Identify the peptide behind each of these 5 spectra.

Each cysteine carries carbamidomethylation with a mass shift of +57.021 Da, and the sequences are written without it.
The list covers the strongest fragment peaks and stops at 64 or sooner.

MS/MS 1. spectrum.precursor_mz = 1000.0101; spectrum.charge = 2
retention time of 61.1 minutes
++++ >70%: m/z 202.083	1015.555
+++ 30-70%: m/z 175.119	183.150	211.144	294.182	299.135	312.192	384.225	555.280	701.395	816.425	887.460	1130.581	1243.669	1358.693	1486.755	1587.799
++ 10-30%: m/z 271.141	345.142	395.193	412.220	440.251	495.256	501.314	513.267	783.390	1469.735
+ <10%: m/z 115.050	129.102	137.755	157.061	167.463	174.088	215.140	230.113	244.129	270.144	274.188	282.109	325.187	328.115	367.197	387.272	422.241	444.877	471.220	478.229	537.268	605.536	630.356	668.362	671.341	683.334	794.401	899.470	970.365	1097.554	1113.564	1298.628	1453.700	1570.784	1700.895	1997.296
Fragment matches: 175.119: y1, 274.188: y2, 387.272: y3, 501.314: y4, 630.356: y5, 701.395: y6, 816.425: y7, 887.460: y8, 1015.555: y9, 1130.581: y10, 1243.669: y11, 1358.693: y12, 1486.755: y13, 1587.799: y14, 794.401: y14²⁺, 1700.895: y15, 899.470: y16²⁺, 202.083: b2, 299.135: b3, 412.220: b4, 513.267: b5, 1298.628: b12, 1113.564: y10-NH3, 671.341: y12-NH3²⁺, 1469.735: y13-NH3, 1570.784: y14-NH3, 282.109: b3-NH3, 395.193: b4-NH3, 495.256: b5-H2O, 174.088: a2, 271.141: a3, 384.225: a4, 183.150: int(PL-CO), 211.144: int(PL), 215.140: int(LT), 230.113: int(TQ), 244.129: int(DK), 294.182: int(PLT-H2O), 312.192: int(PLT), 325.187: int(NPL), 345.142: int(TQD), 440.251: int(PLTQ), 555.280: int(PLTQD), 668.362: int(PLTQDL)
Top hit: SNPLTQDLDKADAENIVR, very strong
PTMs: none

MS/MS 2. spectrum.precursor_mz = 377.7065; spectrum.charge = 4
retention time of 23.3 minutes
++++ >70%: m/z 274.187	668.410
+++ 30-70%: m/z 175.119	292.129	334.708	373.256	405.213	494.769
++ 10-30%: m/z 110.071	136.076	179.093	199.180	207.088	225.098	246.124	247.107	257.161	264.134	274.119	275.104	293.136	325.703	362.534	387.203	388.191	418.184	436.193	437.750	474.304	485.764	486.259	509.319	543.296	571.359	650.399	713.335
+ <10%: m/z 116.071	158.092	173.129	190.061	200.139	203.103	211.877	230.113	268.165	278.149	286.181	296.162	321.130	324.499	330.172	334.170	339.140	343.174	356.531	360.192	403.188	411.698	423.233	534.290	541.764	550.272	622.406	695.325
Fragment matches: 175.119: y1, 274.187: y2, 373.256: y3, 474.304: y4, 571.359: y5, 286.181: y5²⁺, 668.410: y6, 334.708: y6²⁺, 292.129: b2, 405.213: b3, 158.092: y1-NH3, 257.161: y2-NH3, 650.399: y6-H2O, 325.703: y6-H2O²⁺, 437.750: y8-H2O²⁺, 494.769: y9-H2O²⁺, 543.296: y10-H2O²⁺, 274.119: b2-H2O, 275.104: b2-NH3, 387.203: b3-H2O, 411.698: b7-H2O²⁺, 264.134: a2, 207.088: int(SH-H2O), 225.098: int(SH), 278.149: int(PPT-H2O), 296.162: int(PPT), 321.130: int(NSH-H2O), 339.140: int(NSH), 436.193: int(PNSH), 110.071: imm. H, 136.076: imm. Y
Top hit: QYLPNSHPPTVVR, very strong
PTMs: none

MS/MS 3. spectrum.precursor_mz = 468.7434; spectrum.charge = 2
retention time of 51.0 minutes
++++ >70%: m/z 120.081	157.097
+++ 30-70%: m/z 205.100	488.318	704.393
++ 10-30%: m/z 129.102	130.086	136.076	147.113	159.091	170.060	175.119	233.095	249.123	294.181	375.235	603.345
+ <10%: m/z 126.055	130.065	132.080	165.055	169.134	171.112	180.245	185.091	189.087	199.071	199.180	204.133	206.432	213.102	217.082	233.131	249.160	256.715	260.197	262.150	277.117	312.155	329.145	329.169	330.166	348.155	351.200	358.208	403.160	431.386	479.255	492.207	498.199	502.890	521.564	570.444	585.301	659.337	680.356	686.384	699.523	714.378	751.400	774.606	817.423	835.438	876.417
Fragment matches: 175.119: y1, 262.150: y2, 375.235: y3, 488.318: y4, 603.345: y5, 704.393: y6, 835.438: y7, 233.095: b2, 358.208: y3-NH3, 686.384: y6-H2O, 817.423: y7-H2O, 205.100: a2, 312.155: int(TDI-H2O), 330.166: int(TDI)
Top hit: TMTDILSR, very strong
PTMs: none

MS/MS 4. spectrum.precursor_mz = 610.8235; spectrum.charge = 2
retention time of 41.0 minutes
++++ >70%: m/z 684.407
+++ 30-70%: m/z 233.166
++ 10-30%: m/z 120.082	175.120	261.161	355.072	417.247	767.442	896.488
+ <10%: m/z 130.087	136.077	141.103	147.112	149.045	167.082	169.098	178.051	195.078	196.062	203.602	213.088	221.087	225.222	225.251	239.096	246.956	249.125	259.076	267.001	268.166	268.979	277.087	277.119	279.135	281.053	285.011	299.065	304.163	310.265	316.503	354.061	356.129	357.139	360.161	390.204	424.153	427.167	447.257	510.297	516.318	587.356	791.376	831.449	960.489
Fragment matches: 175.120: y1, 304.163: y2, 417.247: y3, 516.318: y4, 587.356: y5, 684.407: y6, 831.449: y7, 960.489: y8, 261.161: b2, 390.204: b3, 767.442: y7-CH4SO, 896.488: y8-CH4SO, 233.166: a2, 141.103: int(PA-CO), 169.098: int(PA), 249.125: int(FE-CO), 259.076: int(EM(+15.99)-H2O), 268.166: int(PAV), 277.087: int(EM(+15.99)), 277.119: int(FE), 424.153: int(FEM(+15.99)), 510.297: int(PAVLE), 120.082: imm. F
Top hit: LFEM(+15.99)PAVLER, very strong
PTMs: oxidation on M4

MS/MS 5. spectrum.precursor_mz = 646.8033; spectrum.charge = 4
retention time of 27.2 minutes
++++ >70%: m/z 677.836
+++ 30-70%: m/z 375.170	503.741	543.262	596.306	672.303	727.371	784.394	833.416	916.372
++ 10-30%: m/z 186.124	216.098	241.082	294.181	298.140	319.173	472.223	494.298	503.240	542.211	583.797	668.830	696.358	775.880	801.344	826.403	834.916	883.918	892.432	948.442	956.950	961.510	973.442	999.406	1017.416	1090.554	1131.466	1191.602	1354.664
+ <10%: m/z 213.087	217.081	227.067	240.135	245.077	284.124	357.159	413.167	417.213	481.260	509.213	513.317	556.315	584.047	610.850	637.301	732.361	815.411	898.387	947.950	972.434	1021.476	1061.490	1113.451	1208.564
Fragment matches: 294.181: y2, 494.298: y4, 696.358: y6, 833.416: y7, 417.213: y7²⁺, 961.510: y8, 481.260: y8²⁺, 1090.554: y9, 1191.602: y10, 596.306: y10²⁺, 1354.664: y11, 677.836: y11²⁺, 727.371: y12²⁺, 784.394: y13²⁺, 834.916: y14²⁺, 892.432: y15²⁺, 956.950: y16²⁺, 1021.476: y17²⁺, 375.170: b3, 472.223: b4, 543.262: b5, 672.303: b6, 801.344: b7, 916.372: b8, 1017.416: b9, 509.213: b9²⁺, 1131.466: b10, 815.411: y7-H2O, 668.830: y11-H2O²⁺, 775.880: y13-NH3²⁺, 826.403: y14-NH3²⁺, 883.918: y15-NH3²⁺, 947.950: y16-H2O²⁺, 948.442: y16-NH3²⁺, 357.159: b3-H2O, 999.406: b9-H2O, 1113.451: b10-H2O, 213.087: int(DP), 216.098: int(TN), 217.081: int(DT), 227.067: int(ED-H2O), 245.077: int(ED), 284.124: int(DPA), 298.140: int(PAE), 413.167: int(DPAE), 542.211: int(PAEED)
Top hit: KMDPAEEDTNVYTEKHSDSLFK, very strong
PTMs: none

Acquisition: Origin (species): Homo sapiens. The sample was digested using trypsin. MS/MS fragmentation: HCD.